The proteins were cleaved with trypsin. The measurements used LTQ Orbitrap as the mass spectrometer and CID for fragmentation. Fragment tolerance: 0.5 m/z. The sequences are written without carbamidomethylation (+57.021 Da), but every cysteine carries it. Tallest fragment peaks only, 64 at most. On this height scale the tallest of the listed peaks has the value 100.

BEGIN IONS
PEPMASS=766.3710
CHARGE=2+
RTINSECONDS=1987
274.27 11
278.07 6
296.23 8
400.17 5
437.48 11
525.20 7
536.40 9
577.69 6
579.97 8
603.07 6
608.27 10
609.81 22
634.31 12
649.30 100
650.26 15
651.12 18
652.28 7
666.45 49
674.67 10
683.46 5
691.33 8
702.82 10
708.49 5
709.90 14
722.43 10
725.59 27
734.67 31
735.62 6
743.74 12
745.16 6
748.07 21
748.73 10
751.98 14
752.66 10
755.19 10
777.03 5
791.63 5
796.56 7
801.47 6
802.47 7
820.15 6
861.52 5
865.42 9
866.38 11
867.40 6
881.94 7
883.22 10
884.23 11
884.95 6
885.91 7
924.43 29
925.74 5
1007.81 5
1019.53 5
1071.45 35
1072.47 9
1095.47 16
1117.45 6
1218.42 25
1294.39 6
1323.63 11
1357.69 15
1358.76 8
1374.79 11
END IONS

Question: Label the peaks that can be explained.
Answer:
274.27,y2 +VR
437.48,y3 +Y
649.30,y5 +PD
924.43,y7 +M[+15.9949]Q
1071.45,y8 +M[+15.9949]
536.40,y8^2
1218.42,y9 +F
609.81,y9^2
666.45,y10^2 +L
709.90,y11^2 +S
608.27,b5
755.19,b6 +M[+15.9949]
883.22,b7 +Q
1095.47,b9 +PD
1357.69,b11 +YV
296.23,b3-H2O
865.42,b7-H2O
866.38,b7-NH3
650.26,y5 isotope
867.40,b7-NH3 isotope
1072.47,y8 isotope
1358.76,b11 isotope

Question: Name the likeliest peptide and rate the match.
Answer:
- LSLFM[+15.9949]M[+15.9949]QPDYVR (confidence 99%)

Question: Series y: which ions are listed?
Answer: y2, y3, y5, y7, y8, y9, y10 and y11.